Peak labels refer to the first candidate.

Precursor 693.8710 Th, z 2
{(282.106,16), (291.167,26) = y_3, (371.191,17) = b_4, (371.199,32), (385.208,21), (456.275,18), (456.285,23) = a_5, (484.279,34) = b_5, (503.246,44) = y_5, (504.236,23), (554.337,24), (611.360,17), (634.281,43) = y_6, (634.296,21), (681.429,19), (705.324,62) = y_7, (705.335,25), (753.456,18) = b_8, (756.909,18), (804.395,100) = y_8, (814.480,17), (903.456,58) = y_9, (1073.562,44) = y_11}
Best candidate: DVVGLVVAMPDGSK, 0.99
Mods: none
Precursor error: +3.6 ppm
Explained intensity: 65%
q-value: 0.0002
Source protein: Tail fiber protein (A0A6M4B9N9)
Residues: 96-109
Residues whose order the peaks leave open: D1-V3, P10-D11, G12-K14

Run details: Digest: trypsin. Data were collected on timsTOF HT.